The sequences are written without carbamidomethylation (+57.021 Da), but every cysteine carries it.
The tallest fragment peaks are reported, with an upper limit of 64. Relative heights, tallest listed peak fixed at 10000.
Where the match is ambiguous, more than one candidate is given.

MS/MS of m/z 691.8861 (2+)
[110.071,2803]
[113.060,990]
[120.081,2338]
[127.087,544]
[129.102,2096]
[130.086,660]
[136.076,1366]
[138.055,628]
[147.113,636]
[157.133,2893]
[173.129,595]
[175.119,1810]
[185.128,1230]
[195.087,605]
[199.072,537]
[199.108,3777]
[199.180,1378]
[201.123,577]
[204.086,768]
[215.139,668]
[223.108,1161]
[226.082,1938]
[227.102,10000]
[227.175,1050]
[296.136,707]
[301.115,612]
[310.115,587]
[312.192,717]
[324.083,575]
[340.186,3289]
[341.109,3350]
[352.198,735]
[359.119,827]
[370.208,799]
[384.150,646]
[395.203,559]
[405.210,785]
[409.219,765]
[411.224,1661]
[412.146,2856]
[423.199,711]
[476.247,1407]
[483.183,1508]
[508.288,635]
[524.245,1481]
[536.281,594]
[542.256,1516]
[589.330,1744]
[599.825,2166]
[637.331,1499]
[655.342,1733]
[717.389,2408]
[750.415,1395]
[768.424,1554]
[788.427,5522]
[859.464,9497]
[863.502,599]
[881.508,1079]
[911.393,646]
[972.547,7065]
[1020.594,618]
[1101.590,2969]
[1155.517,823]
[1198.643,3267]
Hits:
1. ALPEIAAQLATER [0.99]
Mods: none; Elemental formula: C60H103N17O20; Error: +0.8 ppm; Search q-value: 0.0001; Protein match: Retinal guanylyl cyclase 2 (GUCY2F, O02740); Protein's organism: Bos taurus; Neutral mass: 1381.758 Da
Assigned peaks:
a(2)	157.133
y(1)	175.119
b(2)	185.128
int. LPE	340.186
y(3)	405.210
b(4)	411.224
y(4)	476.247
y(5)	589.330
y(11)^2+	599.825
y(6)	717.389
y(7)	788.427
y(8)	859.464
y(9)	972.547
y(10)	1101.590
y(11)	1198.643

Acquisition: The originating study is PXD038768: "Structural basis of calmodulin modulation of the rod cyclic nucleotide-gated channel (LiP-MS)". Species: Bos taurus. Limited proteolysis coupled to mass spectrometry (LiP-MS) was used to map structural changes in the rod cyclic nucleotide-gated channel when it binds calmodulin, directly in native bovine rod outer segment membranes. Membrane suspensions were incubated with increasing amounts of calmodulin (0-3 ug) and briefly digested with proteinase K (LiP), or mock-treated with water as trypsin-only controls, in quadruplicates. Recorded for this sample: material: rod outer segment membranes. Enzymatic digestion was performed using trypsin. These are HCD spectra acquired on Orbitrap Exploris 480.